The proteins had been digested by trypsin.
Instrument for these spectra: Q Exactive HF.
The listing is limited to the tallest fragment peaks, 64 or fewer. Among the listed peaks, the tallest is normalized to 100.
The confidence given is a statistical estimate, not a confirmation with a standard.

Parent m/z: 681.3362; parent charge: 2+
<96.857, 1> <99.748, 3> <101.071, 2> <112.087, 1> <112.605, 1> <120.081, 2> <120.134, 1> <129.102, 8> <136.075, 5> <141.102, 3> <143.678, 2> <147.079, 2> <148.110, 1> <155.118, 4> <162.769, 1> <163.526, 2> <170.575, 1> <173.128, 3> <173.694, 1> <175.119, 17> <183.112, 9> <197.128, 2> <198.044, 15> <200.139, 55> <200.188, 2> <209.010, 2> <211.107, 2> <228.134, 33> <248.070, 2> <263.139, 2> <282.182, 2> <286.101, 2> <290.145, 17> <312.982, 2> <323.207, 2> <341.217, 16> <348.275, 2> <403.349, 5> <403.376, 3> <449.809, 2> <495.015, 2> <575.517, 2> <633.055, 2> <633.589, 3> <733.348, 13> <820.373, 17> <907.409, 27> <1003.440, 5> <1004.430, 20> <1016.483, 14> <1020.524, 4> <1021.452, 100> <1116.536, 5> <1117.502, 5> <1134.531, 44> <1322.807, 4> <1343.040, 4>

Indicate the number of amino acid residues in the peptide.
12 residues long.

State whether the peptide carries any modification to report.
None.

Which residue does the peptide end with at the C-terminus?
Arginine (R)

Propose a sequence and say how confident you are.
NLINSSSQLDDR
Confidence: confident

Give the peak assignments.
* 101.071 = imm Q
* 112.087 = imm R-NH3
* 175.119 = y1
* 200.139 = a2
* 211.107 = b2-NH3
* 228.134 = b2
* 290.145 = y2
* 323.207 = b3-H2O
* 341.217 = b3
* 733.348 = y6
* 820.373 = y7
* 907.409 = y8
* 1003.440 = y9-H2O
* 1004.430 = y9-NH3
* 1021.452 = y9
* 1117.502 = y10-NH3
* 1134.531 = y10

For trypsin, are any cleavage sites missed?
Missed cleavages: none.